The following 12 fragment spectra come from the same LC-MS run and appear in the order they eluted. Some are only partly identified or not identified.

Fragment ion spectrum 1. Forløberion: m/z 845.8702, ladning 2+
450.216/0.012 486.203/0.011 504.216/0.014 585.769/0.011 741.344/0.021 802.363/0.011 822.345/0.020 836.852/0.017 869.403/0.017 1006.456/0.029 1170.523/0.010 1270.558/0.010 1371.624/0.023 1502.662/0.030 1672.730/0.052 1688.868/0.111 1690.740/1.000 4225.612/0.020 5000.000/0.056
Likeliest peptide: STMTTYHQYQSESK, probability 90%
Modifications: none
Precursor neutral mass: 1689.726 Da
Order taken from the database: T5-Y6, Y9-Q10, S11-K14
Peaks accounted for:
450.216/0.012(y4) 486.203/0.011(?) 504.216/0.014(b5-H2O) 585.769/0.011(?) 741.344/0.021(y6) 802.363/0.011(y13++) 822.345/0.020(b7) 836.852/0.017(?) 869.403/0.017(y7) 1006.456/0.029(y8) 1170.523/0.010(?) 1270.558/0.010(y10) 1371.624/0.023(y11) 1502.662/0.030(y12) 1672.730/0.052(?) 1688.868/0.111(?) 1690.740/1.000(parent) 4225.612/0.020(?) 5000.000/0.056(?)

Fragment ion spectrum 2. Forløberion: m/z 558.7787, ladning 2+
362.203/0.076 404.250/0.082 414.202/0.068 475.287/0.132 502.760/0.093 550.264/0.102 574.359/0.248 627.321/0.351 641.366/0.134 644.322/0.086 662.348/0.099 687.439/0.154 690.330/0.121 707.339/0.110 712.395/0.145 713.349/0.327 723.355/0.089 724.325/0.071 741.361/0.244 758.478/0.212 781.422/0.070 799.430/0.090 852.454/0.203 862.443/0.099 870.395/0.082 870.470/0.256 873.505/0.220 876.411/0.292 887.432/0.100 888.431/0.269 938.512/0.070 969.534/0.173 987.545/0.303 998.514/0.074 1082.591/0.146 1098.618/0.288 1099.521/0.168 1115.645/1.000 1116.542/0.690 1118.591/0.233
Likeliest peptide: DLFNHQNTK, probability 99%
Modifications: none
Precursor neutral mass: 1115.543 Da
Order taken from the database: D1-L2, H5-Q6, N7-K9
Peaks accounted for:
362.203/0.076(y3) 404.250/0.082(?) 414.202/0.068(?) 475.287/0.132(?) 502.760/0.093(?) 550.264/0.102(parent-NH3++) 574.359/0.248(?) 627.321/0.351(y5) 641.366/0.134(?) 644.322/0.086(?) 662.348/0.099(?) 687.439/0.154(?) 690.330/0.121(?) 707.339/0.110(?) 712.395/0.145(?) 713.349/0.327(?) 723.355/0.089(y6-H2O) 724.325/0.071(y6-NH3) 741.361/0.244(y6) 758.478/0.212(?) 781.422/0.070(?) 799.430/0.090(?) 852.454/0.203(?) 862.443/0.099(?) 870.395/0.082(?) 870.470/0.256(?) 873.505/0.220(?) 876.411/0.292(?) 887.432/0.100(?) 888.431/0.269(y7) 938.512/0.070(?) 969.534/0.173(?) 987.545/0.303(?) 998.514/0.074(?) 1082.591/0.146(?) 1098.618/0.288(?) 1099.521/0.168(?) 1115.645/1.000(?) 1116.542/0.690(parent) 1118.591/0.233(?)

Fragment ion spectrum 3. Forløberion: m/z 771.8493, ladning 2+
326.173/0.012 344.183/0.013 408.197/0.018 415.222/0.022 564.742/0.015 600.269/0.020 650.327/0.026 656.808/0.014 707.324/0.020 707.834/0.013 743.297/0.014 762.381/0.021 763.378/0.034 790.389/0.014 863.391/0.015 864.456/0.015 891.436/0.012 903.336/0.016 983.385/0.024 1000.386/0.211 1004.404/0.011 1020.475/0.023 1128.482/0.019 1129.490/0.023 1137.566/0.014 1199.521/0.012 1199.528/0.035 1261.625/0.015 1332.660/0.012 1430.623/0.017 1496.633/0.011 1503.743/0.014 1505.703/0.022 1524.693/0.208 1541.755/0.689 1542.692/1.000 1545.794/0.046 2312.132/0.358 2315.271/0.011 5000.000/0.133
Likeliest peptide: ETIAKPC[Carbamidomethyl]YEC[Carbamidomethyl]SGK, probability 90%
Modifications: carbamidomethylation on C7 and carbamidomethylation on C10
Precursor neutral mass: 1541.684 Da
Order taken from the database: Y8-K13
Peaks accounted for:
326.173/0.012(b3-H2O) 344.183/0.013(b3) 408.197/0.018(?) 415.222/0.022(b4) 564.742/0.015(y9++) 600.269/0.020(y10++) 650.327/0.026(?) 656.808/0.014(y11++) 707.324/0.020(y12++) 707.834/0.013(?) 743.297/0.014(y6) 762.381/0.021(?) 763.378/0.034(?) 790.389/0.014(?) 863.391/0.015(?) 864.456/0.015(?) 891.436/0.012(?) 903.336/0.016(y7) 983.385/0.024(?) 1000.386/0.211(y8) 1004.404/0.011(?) 1020.475/0.023(?) 1128.482/0.019(y9) 1129.490/0.023(y9 isotope) 1137.566/0.014(?) 1199.521/0.012(y10) 1199.528/0.035(?) 1261.625/0.015(?) 1332.660/0.012(?) 1430.623/0.017(?) 1496.633/0.011(?) 1503.743/0.014(?) 1505.703/0.022(?) 1524.693/0.208(?) 1541.755/0.689(?) 1542.692/1.000(parent) 1545.794/0.046(?) 2312.132/0.358(?) 2315.271/0.011(?) 5000.000/0.133(?)

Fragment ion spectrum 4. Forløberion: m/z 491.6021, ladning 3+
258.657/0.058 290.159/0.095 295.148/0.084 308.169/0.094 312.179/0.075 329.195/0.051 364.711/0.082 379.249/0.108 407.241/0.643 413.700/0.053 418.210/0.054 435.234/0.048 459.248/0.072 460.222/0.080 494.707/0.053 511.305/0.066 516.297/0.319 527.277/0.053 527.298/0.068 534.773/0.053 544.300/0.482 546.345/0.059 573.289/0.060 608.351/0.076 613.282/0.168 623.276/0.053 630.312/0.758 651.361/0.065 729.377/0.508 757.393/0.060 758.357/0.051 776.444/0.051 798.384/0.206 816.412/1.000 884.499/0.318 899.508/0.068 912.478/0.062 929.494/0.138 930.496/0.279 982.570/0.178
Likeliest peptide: HGIVHLSVGNFHR, probability 99%
Modifications: none
Precursor neutral mass: 1471.784 Da
Order taken from the database: H1-I3, H12-R13
Peaks accounted for:
258.657/0.058(?) 290.159/0.095(b3-H2O) 295.148/0.084(y2-NH3) 308.169/0.094(b3) 312.179/0.075(y2) 329.195/0.051(b6++) 364.711/0.082(?) 379.249/0.108(a4) 407.241/0.643(b4) 413.700/0.053(?) 418.210/0.054(internal-VGNF) 435.234/0.048(?) 459.248/0.072(y3) 460.222/0.080(?) 494.707/0.053(?) 511.305/0.066(?) 516.297/0.319(?) 527.277/0.053(?) 527.298/0.068(?) 534.773/0.053(?) 544.300/0.482(b5) 546.345/0.059(?) 573.289/0.060(y4) 608.351/0.076(?) 613.282/0.168(y5-NH3) 623.276/0.053(?) 630.312/0.758(y5) 651.361/0.065(?) 729.377/0.508(y6) 757.393/0.060(?) 758.357/0.051(?) 776.444/0.051(?) 798.384/0.206(?) 816.412/1.000(y7) 884.499/0.318(?) 899.508/0.068(?) 912.478/0.062(y8-NH3) 929.494/0.138(y8) 930.496/0.279(?) 982.570/0.178(?)

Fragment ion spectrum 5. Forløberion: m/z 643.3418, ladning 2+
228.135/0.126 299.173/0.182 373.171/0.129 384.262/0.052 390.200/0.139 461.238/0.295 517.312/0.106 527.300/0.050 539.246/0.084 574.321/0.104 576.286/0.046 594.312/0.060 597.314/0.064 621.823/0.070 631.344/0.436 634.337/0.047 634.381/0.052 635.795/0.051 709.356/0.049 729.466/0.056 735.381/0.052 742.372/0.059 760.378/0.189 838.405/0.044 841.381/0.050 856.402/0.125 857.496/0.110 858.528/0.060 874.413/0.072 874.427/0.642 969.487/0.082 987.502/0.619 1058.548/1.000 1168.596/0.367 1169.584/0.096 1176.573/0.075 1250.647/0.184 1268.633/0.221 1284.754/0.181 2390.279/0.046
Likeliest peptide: VQALNEGLAQDK, probability 99%
Modifications: none
Precursor neutral mass: 1284.669 Da
Order taken from the database: V1-Q2, Q10-K12
Peaks accounted for:
228.135/0.126(b2) 299.173/0.182(b3) 373.171/0.129(y3-NH3) 384.262/0.052(?) 390.200/0.139(y3) 461.238/0.295(y4) 517.312/0.106(?) 527.300/0.050(?) 539.246/0.084(?) 574.321/0.104(y5) 576.286/0.046(?) 594.312/0.060(?) 597.314/0.064(?) 621.823/0.070(?) 631.344/0.436(y6) 634.337/0.047(parent-H2O++) 634.381/0.052(?) 635.795/0.051(?) 709.356/0.049(?) 729.466/0.056(?) 735.381/0.052(?) 742.372/0.059(y7-H2O) 760.378/0.189(y7) 838.405/0.044(?) 841.381/0.050(?) 856.402/0.125(?) 857.496/0.110(?) 858.528/0.060(?) 874.413/0.072(?) 874.427/0.642(y8) 969.487/0.082(?) 987.502/0.619(y9) 1058.548/1.000(y10) 1168.596/0.367(y11-H2O) 1169.584/0.096(y11-NH3) 1176.573/0.075(?) 1250.647/0.184(?) 1268.633/0.221(?) 1284.754/0.181(?) 2390.279/0.046(?)

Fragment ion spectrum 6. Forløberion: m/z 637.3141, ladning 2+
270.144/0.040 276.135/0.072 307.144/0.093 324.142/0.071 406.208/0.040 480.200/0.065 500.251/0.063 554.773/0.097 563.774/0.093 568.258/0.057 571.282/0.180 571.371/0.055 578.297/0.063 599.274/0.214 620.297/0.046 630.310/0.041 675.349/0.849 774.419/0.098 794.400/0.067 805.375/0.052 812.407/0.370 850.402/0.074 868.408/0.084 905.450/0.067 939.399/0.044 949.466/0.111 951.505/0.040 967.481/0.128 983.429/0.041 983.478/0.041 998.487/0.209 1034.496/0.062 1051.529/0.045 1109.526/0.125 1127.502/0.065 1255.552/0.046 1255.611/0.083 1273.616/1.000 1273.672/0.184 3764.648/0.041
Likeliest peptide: FQWHPATVC[Carbamidomethyl]K, probability 99%
Modifications: carbamidomethylation on C9
Precursor neutral mass: 1272.614 Da
Order taken from the database: A6-T7
Peaks accounted for:
270.144/0.040(internal-PAT) 276.135/0.072(b2) 307.144/0.093(y2) 324.142/0.071(?) 406.208/0.040(y3) 480.200/0.065(?) 500.251/0.063(?) 554.773/0.097(y9-H2O++) 563.774/0.093(y9++) 568.258/0.057(?) 571.282/0.180(?) 571.371/0.055(?) 578.297/0.063(y5) 599.274/0.214(b4) 620.297/0.046(?) 630.310/0.041(?) 675.349/0.849(y6) 774.419/0.098(?) 794.400/0.067(y7-H2O) 805.375/0.052(?) 812.407/0.370(y7) 850.402/0.074(b7-H2O) 868.408/0.084(b7) 905.450/0.067(?) 939.399/0.044(?) 949.466/0.111(b8-H2O) 951.505/0.040(?) 967.481/0.128(b8) 983.429/0.041(?) 983.478/0.041(?) 998.487/0.209(y8) 1034.496/0.062(?) 1051.529/0.045(?) 1109.526/0.125(y9-NH3) 1127.502/0.065(b9) 1255.552/0.046(?) 1255.611/0.083(?) 1273.616/1.000(parent) 1273.672/0.184(?) 3764.648/0.041(?)

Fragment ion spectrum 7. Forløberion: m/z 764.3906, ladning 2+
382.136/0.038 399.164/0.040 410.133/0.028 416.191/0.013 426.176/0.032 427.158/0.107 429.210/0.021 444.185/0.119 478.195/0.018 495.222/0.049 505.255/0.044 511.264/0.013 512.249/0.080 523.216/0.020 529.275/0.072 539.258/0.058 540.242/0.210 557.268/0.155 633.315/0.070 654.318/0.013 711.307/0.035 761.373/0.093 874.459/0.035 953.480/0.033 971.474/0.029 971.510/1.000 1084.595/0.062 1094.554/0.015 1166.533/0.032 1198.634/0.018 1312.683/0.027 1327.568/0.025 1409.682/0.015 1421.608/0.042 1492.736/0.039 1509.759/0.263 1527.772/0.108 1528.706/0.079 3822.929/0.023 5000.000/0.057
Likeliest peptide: QSNNIPIQQAQMR, probability 99%
Modifications: none
Precursor neutral mass: 1526.767 Da
Order taken from the database: Q1-S2, Q11-R13
Peaks accounted for:
382.136/0.038(?) 399.164/0.040(?) 410.133/0.028(?) 416.191/0.013(a4) 426.176/0.032(b4-H2O) 427.158/0.107(b4-NH3) 429.210/0.021(internal-SNNI) 444.185/0.119(b4) 478.195/0.018(?) 495.222/0.049(?) 505.255/0.044(y4) 511.264/0.013(?) 512.249/0.080(?) 523.216/0.020(?) 529.275/0.072(a5) 539.258/0.058(b5-H2O) 540.242/0.210(b5-NH3) 557.268/0.155(b5) 633.315/0.070(y5) 654.318/0.013(b6) 711.307/0.035(?) 761.373/0.093(y6) 874.459/0.035(y7) 953.480/0.033(?) 971.474/0.029(?) 971.510/1.000(y8) 1084.595/0.062(y9) 1094.554/0.015(b10) 1166.533/0.032(?) 1198.634/0.018(y10) 1312.683/0.027(y11) 1327.568/0.025(?) 1409.682/0.015(?) 1421.608/0.042(?) 1492.736/0.039(?) 1509.759/0.263(?) 1527.772/0.108(parent) 1528.706/0.079(?) 3822.929/0.023(?) 5000.000/0.057(?)

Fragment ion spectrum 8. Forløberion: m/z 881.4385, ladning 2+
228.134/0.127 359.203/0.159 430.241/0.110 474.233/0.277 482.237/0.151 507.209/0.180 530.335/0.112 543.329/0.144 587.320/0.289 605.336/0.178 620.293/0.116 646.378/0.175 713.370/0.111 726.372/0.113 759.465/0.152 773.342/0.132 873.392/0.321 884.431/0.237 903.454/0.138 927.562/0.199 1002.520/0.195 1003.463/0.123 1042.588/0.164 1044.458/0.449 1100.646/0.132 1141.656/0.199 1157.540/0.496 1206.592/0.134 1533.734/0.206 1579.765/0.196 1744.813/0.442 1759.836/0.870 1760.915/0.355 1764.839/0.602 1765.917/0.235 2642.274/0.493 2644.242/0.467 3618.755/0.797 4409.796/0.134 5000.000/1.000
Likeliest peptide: INYTIIC[Carbamidomethyl]GTMLGSYR, probability 90%
Modifications: carbamidomethylation on C7
From protein: LicD/FKTN/FKRP nucleotidyltransferase domain-containing protein (EDS130_LOCUS29666, A0A814BHY9)
Precursor neutral mass: 1760.862 Da
Order taken from the database: I1-N2, Y3-I5, G8-T9, M10-L11, G12-R15
Peaks accounted for:
228.134/0.127(b2) 359.203/0.159(?) 430.241/0.110(?) 474.233/0.277(b4-H2O) 482.237/0.151(y4) 507.209/0.180(?) 530.335/0.112(?) 543.329/0.144(?) 587.320/0.289(b5-H2O) 605.336/0.178(b5) 620.293/0.116(?) 646.378/0.175(?) 713.370/0.111(?) 726.372/0.113(y6) 759.465/0.152(?) 773.342/0.132(?) 873.392/0.321(?) 884.431/0.237(y8) 903.454/0.138(?) 927.562/0.199(?) 1002.520/0.195(?) 1003.463/0.123(?) 1042.588/0.164(?) 1044.458/0.449(y9) 1100.646/0.132(?) 1141.656/0.199(?) 1157.540/0.496(y10) 1206.592/0.134(?) 1533.734/0.206(?) 1579.765/0.196(?) 1744.813/0.442(?) 1759.836/0.870(?) 1760.915/0.355(?) 1764.839/0.602(?) 1765.917/0.235(?) 2642.274/0.493(?) 2644.242/0.467(?) 3618.755/0.797(?) 4409.796/0.134(?) 5000.000/1.000(?)

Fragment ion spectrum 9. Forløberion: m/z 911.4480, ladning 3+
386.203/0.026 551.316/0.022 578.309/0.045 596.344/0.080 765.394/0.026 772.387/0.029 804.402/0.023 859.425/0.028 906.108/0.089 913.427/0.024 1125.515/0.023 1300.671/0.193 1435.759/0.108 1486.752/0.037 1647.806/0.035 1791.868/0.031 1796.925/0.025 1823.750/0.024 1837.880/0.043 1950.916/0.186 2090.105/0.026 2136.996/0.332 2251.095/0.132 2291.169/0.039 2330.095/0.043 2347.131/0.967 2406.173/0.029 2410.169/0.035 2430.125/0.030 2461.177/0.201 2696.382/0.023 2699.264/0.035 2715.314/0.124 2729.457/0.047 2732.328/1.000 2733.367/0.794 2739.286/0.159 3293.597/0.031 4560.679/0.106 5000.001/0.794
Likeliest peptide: GTLNPLWNDNFTIDLVDDDRDKR, probability 90%
Modifications: none
Precursor neutral mass: 2731.322 Da
Order taken from the database: G1-L3, P5-L6, N8-I13, D14-D17, D18-D21, K22-R23
Peaks accounted for:
386.203/0.026(b4) 551.316/0.022(?) 578.309/0.045(?) 596.344/0.080(b6) 765.394/0.026(b7-NH3) 772.387/0.029(?) 804.402/0.023(y6) 859.425/0.028(?) 906.108/0.089(?) 913.427/0.024(?) 1125.515/0.023(?) 1300.671/0.193(?) 1435.759/0.108(?) 1486.752/0.037(b13) 1647.806/0.035(?) 1791.868/0.031(?) 1796.925/0.025(?) 1823.750/0.024(?) 1837.880/0.043(?) 1950.916/0.186(y16) 2090.105/0.026(?) 2136.996/0.332(y17) 2251.095/0.132(?) 2291.169/0.039(?) 2330.095/0.043(y19-NH3) 2347.131/0.967(y19) 2406.173/0.029(?) 2410.169/0.035(?) 2430.125/0.030(b21) 2461.177/0.201(y20) 2696.382/0.023(?) 2699.264/0.035(?) 2715.314/0.124(?) 2729.457/0.047(?) 2732.328/1.000(parent) 2733.367/0.794(?) 2739.286/0.159(?) 3293.597/0.031(?) 4560.679/0.106(?) 5000.001/0.794(?)

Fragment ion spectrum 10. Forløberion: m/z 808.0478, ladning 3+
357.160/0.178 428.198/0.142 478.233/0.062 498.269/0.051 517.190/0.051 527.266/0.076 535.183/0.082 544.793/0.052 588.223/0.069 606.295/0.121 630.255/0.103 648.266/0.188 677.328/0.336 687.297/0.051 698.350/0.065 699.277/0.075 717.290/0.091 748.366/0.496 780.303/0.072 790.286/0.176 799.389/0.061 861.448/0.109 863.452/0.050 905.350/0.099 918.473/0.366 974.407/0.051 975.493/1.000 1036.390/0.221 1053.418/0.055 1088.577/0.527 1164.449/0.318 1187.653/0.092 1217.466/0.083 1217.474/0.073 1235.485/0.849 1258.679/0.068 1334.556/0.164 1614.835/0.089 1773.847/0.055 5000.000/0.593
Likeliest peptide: TC[Carbamidomethyl]TGDLC[Carbamidomethyl]PMQAVIGGIAAQEAMK, probability 50% / TC[Carbamidomethyl]TGDLC[Carbamidomethyl]PMQAVLGGIAAQEAMK, probability 50%
The sequence fits with Ile and with Leu.
Precursor neutral mass: 2421.122 Da
Peaks accounted for, assuming the first:
357.160/0.178(internal-PMQ) 428.198/0.142(internal-PMQA) 478.233/0.062(y4) 498.269/0.051(?) 517.190/0.051(internal-C[Carbamidomethyl]PMQ) 527.266/0.076(internal-PMQAV) 535.183/0.082(b5) 544.793/0.052(y11++) 588.223/0.069(?) 606.295/0.121(y5) 630.255/0.103(b6-H2O) 648.266/0.188(b6) 677.328/0.336(y6) 687.297/0.051(?) 698.350/0.065(?) 699.277/0.075(?) 717.290/0.091(?) 748.366/0.496(y7) 780.303/0.072(?) 790.286/0.176(b7-H2O) 799.389/0.061(?) 861.448/0.109(y8) 863.452/0.050(?) 905.350/0.099(b8) 918.473/0.366(y9) 974.407/0.051(?) 975.493/1.000(y10) 1036.390/0.221(b9) 1053.418/0.055(?) 1088.577/0.527(y11) 1164.449/0.318(b10) 1187.653/0.092(y12) 1217.466/0.083(?) 1217.474/0.073(b11-H2O) 1235.485/0.849(b11) 1258.679/0.068(y13) 1334.556/0.164(b12) 1614.835/0.089(y16) 1773.847/0.055(?) 5000.000/0.593(?)

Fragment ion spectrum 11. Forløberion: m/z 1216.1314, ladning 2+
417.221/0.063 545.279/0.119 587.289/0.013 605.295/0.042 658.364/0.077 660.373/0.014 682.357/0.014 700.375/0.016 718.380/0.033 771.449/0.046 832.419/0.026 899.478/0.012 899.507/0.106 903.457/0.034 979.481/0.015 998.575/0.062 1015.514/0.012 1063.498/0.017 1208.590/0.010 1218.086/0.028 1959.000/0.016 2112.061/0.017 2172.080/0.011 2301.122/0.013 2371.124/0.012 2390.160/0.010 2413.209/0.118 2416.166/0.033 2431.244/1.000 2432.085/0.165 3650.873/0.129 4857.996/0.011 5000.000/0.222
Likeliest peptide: ITSTAMLNAC[Carbamidomethyl]QELVQLIQGQGR, probability 99%
Modifications: carbamidomethylation on C10
Precursor neutral mass: 2430.248 Da
Order taken from the database: I1-M6, Q11-L13, G19-R22
Peaks accounted for:
417.221/0.063(y4) 545.279/0.119(y5) 587.289/0.013(b6-H2O) 605.295/0.042(b6) 658.364/0.077(y6) 660.373/0.014(?) 682.357/0.014(?) 700.375/0.016(b7-H2O) 718.380/0.033(b7) 771.449/0.046(y7) 832.419/0.026(b8) 899.478/0.012(?) 899.507/0.106(y8) 903.457/0.034(b9) 979.481/0.015(?) 998.575/0.062(y9) 1015.514/0.012(?) 1063.498/0.017(b10) 1208.590/0.010(?) 1218.086/0.028(?) 1959.000/0.016(?) 2112.061/0.017(y19-H2O) 2172.080/0.011(?) 2301.122/0.013(y21-NH3) 2371.124/0.012(?) 2390.160/0.010(?) 2413.209/0.118(?) 2416.166/0.033(?) 2431.244/1.000(parent) 2432.085/0.165(?) 3650.873/0.129(?) 4857.996/0.011(?) 5000.000/0.222(?)

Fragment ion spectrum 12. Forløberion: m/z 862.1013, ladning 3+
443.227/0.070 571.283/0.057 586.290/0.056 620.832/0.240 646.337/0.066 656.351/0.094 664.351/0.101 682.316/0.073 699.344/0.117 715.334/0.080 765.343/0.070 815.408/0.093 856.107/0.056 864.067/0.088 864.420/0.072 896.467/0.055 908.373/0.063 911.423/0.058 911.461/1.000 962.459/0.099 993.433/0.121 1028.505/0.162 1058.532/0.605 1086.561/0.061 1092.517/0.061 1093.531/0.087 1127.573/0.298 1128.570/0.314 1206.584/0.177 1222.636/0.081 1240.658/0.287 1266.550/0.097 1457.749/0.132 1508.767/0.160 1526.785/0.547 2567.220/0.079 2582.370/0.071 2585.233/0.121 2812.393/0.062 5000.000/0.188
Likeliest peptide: QSNIQQTIDVLSQAFPVFETYR, probability 90%
Modifications: none
Precursor neutral mass: 2583.282 Da
Order taken from the database: Q1-I4, T7-D9, S12-A14, P16-R22
Peaks accounted for:
443.227/0.070(b4) 571.283/0.057(b5) 586.290/0.056(?) 620.832/0.240(?) 646.337/0.066(?) 656.351/0.094(?) 664.351/0.101(?) 682.316/0.073(b6-NH3) 699.344/0.117(b6) 715.334/0.080(?) 765.343/0.070(?) 815.408/0.093(?) 856.107/0.056(parent-H2O+++) 864.067/0.088(?) 864.420/0.072(?) 896.467/0.055(?) 908.373/0.063(?) 911.423/0.058(?) 911.461/1.000(y7) 962.459/0.099(?) 993.433/0.121(?) 1028.505/0.162(b9) 1058.532/0.605(y8) 1086.561/0.061(?) 1092.517/0.061(?) 1093.531/0.087(?) 1127.573/0.298(b10) 1128.570/0.314(b10 isotope) 1206.584/0.177(?) 1222.636/0.081(b11-H2O) 1240.658/0.287(b11) 1266.550/0.097(?) 1457.749/0.132(y12) 1508.767/0.160(b14-H2O) 1526.785/0.547(b14) 2567.220/0.079(?) 2582.370/0.071(?) 2585.233/0.121(?) 2812.393/0.062(?) 5000.000/0.188(?)

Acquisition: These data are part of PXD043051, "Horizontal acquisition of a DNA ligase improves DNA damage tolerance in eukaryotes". The sample material stems from Adineta vaga. Sample details: material: whole animal soluble protein extract. Digestion protease: trypsin. Note that the instrument was timsTOF Pro.